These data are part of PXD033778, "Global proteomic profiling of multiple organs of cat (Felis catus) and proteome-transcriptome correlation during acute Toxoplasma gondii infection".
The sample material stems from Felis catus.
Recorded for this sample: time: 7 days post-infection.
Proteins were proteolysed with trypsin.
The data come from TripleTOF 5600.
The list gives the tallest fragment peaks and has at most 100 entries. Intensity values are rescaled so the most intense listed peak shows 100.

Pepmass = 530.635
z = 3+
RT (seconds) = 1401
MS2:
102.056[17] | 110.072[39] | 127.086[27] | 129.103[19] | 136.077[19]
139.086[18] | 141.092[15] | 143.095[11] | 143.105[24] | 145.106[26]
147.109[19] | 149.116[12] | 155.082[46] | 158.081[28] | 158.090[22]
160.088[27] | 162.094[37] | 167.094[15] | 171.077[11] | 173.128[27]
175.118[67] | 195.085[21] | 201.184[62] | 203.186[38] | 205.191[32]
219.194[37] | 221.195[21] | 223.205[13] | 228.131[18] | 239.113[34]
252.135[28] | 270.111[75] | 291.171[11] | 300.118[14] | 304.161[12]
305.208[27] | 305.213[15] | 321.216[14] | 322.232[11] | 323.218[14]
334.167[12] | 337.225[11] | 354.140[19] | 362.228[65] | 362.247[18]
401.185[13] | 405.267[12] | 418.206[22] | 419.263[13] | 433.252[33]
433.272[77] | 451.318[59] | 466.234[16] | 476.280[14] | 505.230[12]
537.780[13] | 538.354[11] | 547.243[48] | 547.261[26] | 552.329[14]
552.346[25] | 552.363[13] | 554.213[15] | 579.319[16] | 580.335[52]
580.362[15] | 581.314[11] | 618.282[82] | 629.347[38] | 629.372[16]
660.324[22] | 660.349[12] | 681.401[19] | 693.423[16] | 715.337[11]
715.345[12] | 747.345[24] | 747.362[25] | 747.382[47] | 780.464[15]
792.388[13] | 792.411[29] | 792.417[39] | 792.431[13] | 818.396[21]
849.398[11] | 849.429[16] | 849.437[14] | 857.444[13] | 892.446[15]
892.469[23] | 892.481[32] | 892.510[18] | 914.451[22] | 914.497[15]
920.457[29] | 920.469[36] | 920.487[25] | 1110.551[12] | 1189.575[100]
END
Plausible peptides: {"[iTRAQ8plex]-QFLSETEK[iTRAQ8plex]": "fairly confident"}
Formula: C57[13C]14H116N16[15N]2O22
Intensity explained: 14%
Backbone bonds with an ion: 7 of 7
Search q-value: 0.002
Source protein: Ubiquitin carboxyl-terminal hydrolase (UCHL1, A0ABI7ZPN9)
Neutral mass: 1588.883 Da
Order not fixed by the main ion series: none
Peak identities: b1 (433.272) | y1 (451.318) | b2 (580.335) | a2 (552.346) | b5-17 (892.469) | y3 (681.401) | E immonium (102.056) | y7^2 (579.319) | b3 (693.423) | b4 (780.464) | cleaved tag (305.213) | y2 (580.362) | y4-18 (792.431)